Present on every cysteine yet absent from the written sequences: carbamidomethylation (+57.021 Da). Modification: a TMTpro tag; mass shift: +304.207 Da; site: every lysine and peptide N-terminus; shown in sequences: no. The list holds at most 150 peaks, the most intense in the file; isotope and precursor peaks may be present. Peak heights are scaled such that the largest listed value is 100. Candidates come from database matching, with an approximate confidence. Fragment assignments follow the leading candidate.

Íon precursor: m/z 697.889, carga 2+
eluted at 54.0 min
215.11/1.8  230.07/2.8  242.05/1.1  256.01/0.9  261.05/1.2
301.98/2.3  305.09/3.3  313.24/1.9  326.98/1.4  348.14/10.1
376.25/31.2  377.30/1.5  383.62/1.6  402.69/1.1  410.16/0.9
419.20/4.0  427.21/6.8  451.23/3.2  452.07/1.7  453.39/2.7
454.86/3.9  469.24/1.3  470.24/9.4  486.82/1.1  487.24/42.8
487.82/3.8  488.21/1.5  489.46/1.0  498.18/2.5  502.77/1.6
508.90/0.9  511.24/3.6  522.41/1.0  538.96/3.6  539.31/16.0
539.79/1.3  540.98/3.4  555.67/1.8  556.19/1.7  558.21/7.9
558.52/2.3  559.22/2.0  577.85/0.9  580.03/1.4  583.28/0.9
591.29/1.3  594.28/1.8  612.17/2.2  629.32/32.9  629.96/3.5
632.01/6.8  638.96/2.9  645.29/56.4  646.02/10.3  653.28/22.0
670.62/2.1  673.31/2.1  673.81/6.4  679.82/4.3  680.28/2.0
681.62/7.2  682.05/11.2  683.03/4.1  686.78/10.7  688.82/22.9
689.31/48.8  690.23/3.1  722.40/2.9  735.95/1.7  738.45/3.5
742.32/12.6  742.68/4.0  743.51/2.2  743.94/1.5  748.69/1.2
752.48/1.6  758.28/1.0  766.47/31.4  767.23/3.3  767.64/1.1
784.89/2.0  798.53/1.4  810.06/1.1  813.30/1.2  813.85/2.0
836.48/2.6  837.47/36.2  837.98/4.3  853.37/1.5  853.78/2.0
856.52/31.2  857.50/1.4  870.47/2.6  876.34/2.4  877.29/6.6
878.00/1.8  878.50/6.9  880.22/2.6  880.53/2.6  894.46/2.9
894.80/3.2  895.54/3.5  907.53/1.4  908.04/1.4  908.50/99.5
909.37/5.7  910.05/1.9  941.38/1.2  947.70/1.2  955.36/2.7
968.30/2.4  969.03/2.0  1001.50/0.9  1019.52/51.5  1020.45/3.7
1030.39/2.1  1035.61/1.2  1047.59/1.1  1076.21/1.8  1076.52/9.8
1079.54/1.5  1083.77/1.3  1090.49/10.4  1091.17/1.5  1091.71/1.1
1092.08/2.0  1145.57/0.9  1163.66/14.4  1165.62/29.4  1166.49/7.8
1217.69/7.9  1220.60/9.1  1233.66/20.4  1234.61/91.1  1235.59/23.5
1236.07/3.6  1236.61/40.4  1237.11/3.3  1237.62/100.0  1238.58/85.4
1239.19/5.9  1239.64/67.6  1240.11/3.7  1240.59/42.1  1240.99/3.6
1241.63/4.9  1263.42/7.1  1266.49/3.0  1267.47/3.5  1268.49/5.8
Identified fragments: 487.24 is y5; 558.21 is y6 +A; 629.32 is y7 +A; 742.32 is y8 +L; 856.52 is y9 +N; 1019.52 is y10 +Y; 376.25 is b1 +A; 539.31 is b2 +Y; 653.28 is b3 +N; 766.47 is b4 +L; 837.47 is b5 +A; 908.50 is b6 +A; 1076.52 is b8 +PA; 1163.66 is b9 +S; 1220.60 is b10 +G; 470.24 is y5-17; 348.14 is a1; 511.24 is a2; 738.45 is a4; 880.53 is a6; 689.31 is precursor-18^2+; 377.30 is b1 isotope; 857.50 is y9 isotope; 909.37 is b6 isotope; 1020.45 is y10 isotope
ID: AYNLAAPASGR
Assignment confidence: 99%
Competing matches: none
Cleavages seen: 9 of 10
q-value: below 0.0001
Order not fixed by the main ion series: P7-A8

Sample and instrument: In terms of species, the sample is from Streptomyces formicae. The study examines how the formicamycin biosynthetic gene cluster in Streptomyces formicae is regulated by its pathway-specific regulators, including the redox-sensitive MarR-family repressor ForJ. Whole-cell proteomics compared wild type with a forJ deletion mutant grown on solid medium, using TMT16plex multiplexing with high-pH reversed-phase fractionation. Sample conditions: material: whole-cell biomass; medium: SFM agar; time: 5 days growth. Proteolytic enzyme: trypsin. Run on Orbitrap Eclipse, fragmented with CID. Low-resolution MS/MS; allow 0.5 m/z on fragment masses.